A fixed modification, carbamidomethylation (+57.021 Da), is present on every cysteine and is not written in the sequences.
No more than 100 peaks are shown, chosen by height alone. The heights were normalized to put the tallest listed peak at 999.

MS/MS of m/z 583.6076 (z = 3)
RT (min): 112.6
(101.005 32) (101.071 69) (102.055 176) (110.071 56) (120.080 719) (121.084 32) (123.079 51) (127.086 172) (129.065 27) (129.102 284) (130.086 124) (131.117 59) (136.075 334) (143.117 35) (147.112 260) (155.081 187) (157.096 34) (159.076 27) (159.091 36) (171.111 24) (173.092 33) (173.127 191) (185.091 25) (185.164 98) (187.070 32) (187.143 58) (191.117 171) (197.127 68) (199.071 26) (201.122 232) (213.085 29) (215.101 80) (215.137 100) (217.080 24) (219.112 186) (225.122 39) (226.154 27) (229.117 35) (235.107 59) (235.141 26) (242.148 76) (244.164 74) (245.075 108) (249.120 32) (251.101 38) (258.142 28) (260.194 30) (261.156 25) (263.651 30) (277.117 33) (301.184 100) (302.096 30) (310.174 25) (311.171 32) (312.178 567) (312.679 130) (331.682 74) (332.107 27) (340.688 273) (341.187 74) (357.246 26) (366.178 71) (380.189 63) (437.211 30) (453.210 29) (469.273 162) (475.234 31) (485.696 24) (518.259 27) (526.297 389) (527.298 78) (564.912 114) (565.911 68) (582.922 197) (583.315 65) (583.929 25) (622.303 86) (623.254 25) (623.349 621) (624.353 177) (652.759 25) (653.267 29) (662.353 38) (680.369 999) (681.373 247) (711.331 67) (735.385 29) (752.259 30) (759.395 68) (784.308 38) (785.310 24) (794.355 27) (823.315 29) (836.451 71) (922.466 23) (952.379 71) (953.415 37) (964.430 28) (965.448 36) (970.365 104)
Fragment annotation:
147.112  y1 +K
244.164  y2 +P
301.184  y3 +G
469.273  y5 +PA
235.141  y5²⁺
526.297  y6 +G
263.651  y6²⁺
623.349  y7 +P
312.178  y7²⁺
680.369  y8 +G
340.688  y8²⁺
836.451  y10 +GV
219.112  b2 +FA
366.178  b3 +F
453.210  b4 +S
784.308  b7 +SED
970.365  b9 +EG
129.102  y1-H2O
130.086  y1-NH3
226.154  y2-H2O
191.117  a2
101.071  int. AG-CO
127.086  int. GP-CO
129.065  int. AG
155.081  int. GP
157.096  int. GV
159.076  int. EG-CO
187.070  int. EG
199.071  int. SE-H2O
217.080  int. SE
235.107  int. FS
245.075  int. ED
302.096  int. DEG
311.171  int. GVGP
332.107  int. SED
380.189  int. PGPAG
102.055  immonium E
120.080  immonium F
121.084  immonium F M+1
312.679  y7²⁺ M+1
341.187  y8²⁺ M+1
527.298  y6 M+1
624.353  y7 M+1
681.373  y8 M+1
785.310  b7 M+1
Match: FAFSSEDEGVGPGPAGPK [0.99]
PTMs: none | Precursor error: -2.5 ppm | Matched intensity: 69% | From protein: Microtubule-associated serine/threonine-protein kinase 3 (MAST3, O60307) | Neutral mass: 1747.801 Da | Order taken from the database: F1-A2, S5-D7, P14-A15

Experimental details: Source species: Homo sapiens. The peptides come from proteins digested with trypsin. Method used for fragmentation: HCD.